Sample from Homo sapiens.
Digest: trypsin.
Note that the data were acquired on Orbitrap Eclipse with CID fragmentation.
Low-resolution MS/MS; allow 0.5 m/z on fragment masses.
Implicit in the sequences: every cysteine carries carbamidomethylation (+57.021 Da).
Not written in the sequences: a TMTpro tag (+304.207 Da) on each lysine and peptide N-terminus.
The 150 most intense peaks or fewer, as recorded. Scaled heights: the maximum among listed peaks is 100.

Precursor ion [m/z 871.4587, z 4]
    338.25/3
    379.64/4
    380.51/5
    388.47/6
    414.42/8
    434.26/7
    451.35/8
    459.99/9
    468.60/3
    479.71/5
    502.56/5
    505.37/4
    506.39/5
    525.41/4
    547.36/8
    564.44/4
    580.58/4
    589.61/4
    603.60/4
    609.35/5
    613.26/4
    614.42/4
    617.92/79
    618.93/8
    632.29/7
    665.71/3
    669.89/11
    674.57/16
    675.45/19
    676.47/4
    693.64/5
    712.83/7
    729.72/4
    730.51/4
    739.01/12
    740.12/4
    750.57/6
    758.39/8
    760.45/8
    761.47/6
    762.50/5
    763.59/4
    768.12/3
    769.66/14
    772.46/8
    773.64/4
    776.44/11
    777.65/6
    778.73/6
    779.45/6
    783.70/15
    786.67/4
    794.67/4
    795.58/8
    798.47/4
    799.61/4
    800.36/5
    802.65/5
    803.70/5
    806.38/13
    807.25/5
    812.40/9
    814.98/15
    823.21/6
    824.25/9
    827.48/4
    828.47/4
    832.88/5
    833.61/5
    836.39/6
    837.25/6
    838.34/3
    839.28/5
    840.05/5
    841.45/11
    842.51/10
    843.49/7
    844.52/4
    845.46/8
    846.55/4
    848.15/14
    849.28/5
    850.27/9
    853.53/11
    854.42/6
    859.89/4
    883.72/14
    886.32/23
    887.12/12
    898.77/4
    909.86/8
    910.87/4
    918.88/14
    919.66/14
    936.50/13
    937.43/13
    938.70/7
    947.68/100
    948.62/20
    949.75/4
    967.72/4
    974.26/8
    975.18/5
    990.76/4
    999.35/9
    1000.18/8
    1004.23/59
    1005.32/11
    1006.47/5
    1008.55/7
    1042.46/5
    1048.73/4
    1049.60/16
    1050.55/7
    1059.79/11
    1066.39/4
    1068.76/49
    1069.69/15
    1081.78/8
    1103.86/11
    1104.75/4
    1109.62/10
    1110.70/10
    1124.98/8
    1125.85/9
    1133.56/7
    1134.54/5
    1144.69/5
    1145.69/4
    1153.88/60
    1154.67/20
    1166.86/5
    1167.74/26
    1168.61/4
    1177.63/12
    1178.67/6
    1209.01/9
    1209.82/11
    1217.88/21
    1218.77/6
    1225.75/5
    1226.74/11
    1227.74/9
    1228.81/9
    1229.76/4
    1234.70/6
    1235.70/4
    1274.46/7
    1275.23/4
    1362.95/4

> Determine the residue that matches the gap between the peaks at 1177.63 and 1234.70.
Delta = 57.07; match: glycine (G) (residue mass 57.02).

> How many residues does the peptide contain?
25 amino acid residues.

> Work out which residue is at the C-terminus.
Arginine (R)

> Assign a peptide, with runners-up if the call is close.
#1 ELQTCLQGLELGAAEKEEDYHTALR (confidence 0.99)

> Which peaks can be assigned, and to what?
{"947.68": "y14++", "617.92": "b8++", "1153.88": "y18++", "1004.23": "y15++", "1068.76": "y16++", "1217.88": "y19++", "675.45": "b3", "1049.60": "b6", "814.98": "b12-H2O++", "783.70": "y10++", "918.88": "y13++", "883.72": "y12++", "769.66": "y18+++", "848.15": "y11++", "936.50": "b5", "1177.63": "b7", "776.44": "b4", "669.89": "y15+++", "1103.86": "b24+++", "824.25": "b12++", "812.40": "y19+++", "760.45": "y6", "547.36": "b2", "1133.56": "y9", "1050.55": "b6 M+1", "434.26": "b1", "1178.67": "b7 M+1", "1234.70": "b8", "1134.54": "y9 M+1", "676.47": "b3 M+1", "1235.70": "b8 M+1"}

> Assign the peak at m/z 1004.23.
The signal at m/z 1004.23 corresponds to y15++, namely the last 15 residues (LGAAEKEEDYHTALR), charge 2+.